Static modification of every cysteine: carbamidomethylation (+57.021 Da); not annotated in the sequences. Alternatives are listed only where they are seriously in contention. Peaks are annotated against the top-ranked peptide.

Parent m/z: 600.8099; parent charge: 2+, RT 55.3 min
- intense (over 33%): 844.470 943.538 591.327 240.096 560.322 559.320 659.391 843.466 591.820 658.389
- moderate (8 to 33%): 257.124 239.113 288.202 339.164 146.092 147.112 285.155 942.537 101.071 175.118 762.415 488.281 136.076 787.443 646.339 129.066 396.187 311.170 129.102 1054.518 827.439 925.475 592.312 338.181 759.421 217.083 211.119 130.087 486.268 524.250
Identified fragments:
y1 +K 147.112
y6 646.339
y7 +I 759.421
b10 1054.518
y1-H2O 129.102
y1-NH3 130.087
a1 101.071
a3 285.155
Likeliest peptide: QPSEIELEGAK [90%]
Mods: none; Precursor error: +1.6 ppm; Matched intensity: 12%; Bond coverage: 3 of 10; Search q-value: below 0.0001; Neutral mass: 1199.605 Da; Order taken from the database: Q1-E4, E6-A10

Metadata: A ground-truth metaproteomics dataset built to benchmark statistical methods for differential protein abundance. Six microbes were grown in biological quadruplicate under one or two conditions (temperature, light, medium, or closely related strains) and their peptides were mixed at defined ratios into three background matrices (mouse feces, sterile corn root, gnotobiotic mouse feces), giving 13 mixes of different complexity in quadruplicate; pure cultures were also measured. Digested with trypsin. Instrument: Orbitrap Exploris 480; fragmentation: HCD.